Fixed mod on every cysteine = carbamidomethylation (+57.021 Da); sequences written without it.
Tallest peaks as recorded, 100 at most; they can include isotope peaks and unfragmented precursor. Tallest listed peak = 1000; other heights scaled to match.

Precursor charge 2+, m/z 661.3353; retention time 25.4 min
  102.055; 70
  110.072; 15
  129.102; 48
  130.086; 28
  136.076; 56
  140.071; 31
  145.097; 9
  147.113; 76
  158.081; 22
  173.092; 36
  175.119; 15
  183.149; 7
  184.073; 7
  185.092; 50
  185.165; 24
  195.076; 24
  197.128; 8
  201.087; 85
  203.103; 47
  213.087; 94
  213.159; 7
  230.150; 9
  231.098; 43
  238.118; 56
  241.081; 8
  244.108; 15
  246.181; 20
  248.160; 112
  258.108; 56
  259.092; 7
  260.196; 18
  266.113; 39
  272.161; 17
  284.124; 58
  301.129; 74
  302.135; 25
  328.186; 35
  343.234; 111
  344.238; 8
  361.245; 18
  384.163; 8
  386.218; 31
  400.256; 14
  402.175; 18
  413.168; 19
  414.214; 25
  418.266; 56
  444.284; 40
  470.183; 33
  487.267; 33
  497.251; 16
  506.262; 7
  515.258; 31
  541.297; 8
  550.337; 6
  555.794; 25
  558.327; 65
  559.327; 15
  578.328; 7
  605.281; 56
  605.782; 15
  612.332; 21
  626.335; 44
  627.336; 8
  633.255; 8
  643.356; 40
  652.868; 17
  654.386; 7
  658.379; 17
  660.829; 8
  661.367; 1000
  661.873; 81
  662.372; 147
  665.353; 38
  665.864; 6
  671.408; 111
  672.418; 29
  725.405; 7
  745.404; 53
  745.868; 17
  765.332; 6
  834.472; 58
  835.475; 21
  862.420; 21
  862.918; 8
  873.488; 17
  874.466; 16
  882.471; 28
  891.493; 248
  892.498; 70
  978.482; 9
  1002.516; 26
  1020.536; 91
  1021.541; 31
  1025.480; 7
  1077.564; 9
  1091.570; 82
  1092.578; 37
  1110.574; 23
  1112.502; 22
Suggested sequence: ETAEGYLNTPVK
Probability correct: 0.99
Elemental formula: C58H92N14O21
Precursor error: -0.1 ppm
Share of listed intensity explained: 42%
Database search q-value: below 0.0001
Protein: Heat shock 70 kDa protein cognate 5 (NEZAVI_LOCUS8019, A0A9P0MPP5)
Species: Nezara viridula
Residues the ladder does not order: E1-T2
Explained peaks: 891.493 -> y8 | 343.234 -> y3 | 671.408 -> y6 | 213.087 -> b2-H2O | 1020.536 -> y9 | 201.087 -> internal-AE | 1091.570 -> y10 | 147.113 -> y1 | 892.498 -> y8 iso1 | 102.055 -> a1 | 558.327 -> y5 | 284.124 -> b3-H2O | 834.472 -> y7 | 136.076 -> immonium Y | 258.108 -> internal-AEG | 129.102 -> y1-H2O | 203.103 -> a2 | 231.098 -> b2 | 444.284 -> y4 | 1092.578 -> y10 iso1 | 173.092 -> internal-TA | 470.183 -> b5-H2O | 1021.541 -> y9 iso1 | 130.086 -> y1-NH3 | 1002.516 -> y9-H2O | 302.135 -> internal-TAE | 835.475 -> y7 iso1 | 246.181 -> y2 | 413.168 -> b4-H2O | 873.488 -> y8-H2O | 874.466 -> y8-NH3 | 559.327 -> y5 iso1 | 145.097 -> internal-TA-CO | 344.238 -> y3 iso1 | 633.255 -> b6-H2O | 541.297 -> y5-NH3 | 197.128 -> internal-PV | 654.386 -> y6-NH3

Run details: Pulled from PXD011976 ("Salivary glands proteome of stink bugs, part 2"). Origin (species): Nezara viridula. Recorded for this sample: material: salivary glands; sex and stage: mature female; extract: soluble protein extract, trypsin digest. Protein cleavage by trypsin. Acquisition was done on Q Exactive Plus.